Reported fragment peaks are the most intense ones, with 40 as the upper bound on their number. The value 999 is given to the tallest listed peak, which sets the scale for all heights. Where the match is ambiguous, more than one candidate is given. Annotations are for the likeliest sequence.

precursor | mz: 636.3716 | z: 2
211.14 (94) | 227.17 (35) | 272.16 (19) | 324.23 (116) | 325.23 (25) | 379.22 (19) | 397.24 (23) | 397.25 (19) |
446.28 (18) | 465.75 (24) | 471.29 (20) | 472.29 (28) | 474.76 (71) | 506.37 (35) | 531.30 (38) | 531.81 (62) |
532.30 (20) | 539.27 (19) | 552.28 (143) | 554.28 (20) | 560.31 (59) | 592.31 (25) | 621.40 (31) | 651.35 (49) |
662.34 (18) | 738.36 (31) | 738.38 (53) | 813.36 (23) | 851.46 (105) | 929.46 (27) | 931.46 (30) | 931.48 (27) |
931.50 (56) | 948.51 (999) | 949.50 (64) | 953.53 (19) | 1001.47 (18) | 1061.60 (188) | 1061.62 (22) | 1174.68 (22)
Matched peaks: {"y4": 552.28, "y5": 651.35, "y6": 738.38, "y7": 851.46, "y8": 948.51, "y8^2+": 474.76, "y9": 1061.60, "y9^2+": 531.30, "y10": 1174.68, "b2": 211.14, "b3": 324.23, "b6": 621.40, "y8-17": 931.48, "y8-18^2+": 465.75, "internal PLSV": 397.24, "internal PLSVY": 560.31}
Best hit: PIIPLSVYQNK [secure, 99%]
Formula: C60H98N14O16; Monoisotopic mass: 1270.7285 Da; Precursor mass error: +0.1 ppm; Share of listed intensity explained: 75%; Backbone bonds with an ion: 7 of 10; Organism: Candidatus Lokiarchaeum; Observed mass: 1270.729 Da

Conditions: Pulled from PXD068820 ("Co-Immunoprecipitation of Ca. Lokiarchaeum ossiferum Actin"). The sample comes from Candidatus Lokiarchaeum ossiferum. Conditions of this sample: material: formaldehyde-crosslinked cell lysate; treatment: IgG beads (control); extract: immunoprecipitation, on-bead digest. The peptides come from proteins digested with trypsin. Note that the instrument was timsTOF HT.